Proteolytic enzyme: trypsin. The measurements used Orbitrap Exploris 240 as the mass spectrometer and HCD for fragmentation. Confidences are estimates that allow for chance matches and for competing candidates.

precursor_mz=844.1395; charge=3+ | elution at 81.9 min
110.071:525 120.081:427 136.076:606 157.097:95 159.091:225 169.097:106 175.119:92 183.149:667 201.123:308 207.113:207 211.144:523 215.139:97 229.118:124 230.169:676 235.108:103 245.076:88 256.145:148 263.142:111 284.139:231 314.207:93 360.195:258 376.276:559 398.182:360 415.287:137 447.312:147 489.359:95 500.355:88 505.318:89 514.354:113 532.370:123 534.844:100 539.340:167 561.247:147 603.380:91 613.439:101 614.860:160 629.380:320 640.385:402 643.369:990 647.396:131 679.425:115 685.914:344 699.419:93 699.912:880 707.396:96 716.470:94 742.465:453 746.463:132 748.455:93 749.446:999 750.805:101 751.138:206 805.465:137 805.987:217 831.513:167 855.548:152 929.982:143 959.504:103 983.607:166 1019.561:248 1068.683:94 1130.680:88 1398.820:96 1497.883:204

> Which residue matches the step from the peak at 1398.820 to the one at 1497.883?
The gap is 99.063, which matches valine (V), residue mass 99.068.

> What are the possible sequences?
[TMT6plex]-K[TMT6plex]EPVGVC[Carbamidomethyl]GIVIPWNYPLM
Posterior probability: 0.99

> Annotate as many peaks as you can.
136.076 -> imm Y, 159.091 -> imm W, 230.169 -> tag ion, 263.142 -> y2, 360.195 -> y3, 398.182 -> internal-PWN, 534.844 -> b6++, 561.247 -> internal-PWNY, 614.860 -> b7++, 643.369 -> b8++, 699.912 -> b9++, 716.470 -> b2, 749.446 -> b10++, 805.987 -> b11++, 1068.683 -> b6, 1398.820 -> b9, 1497.883 -> b10

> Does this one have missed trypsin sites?
1 missed: after K1.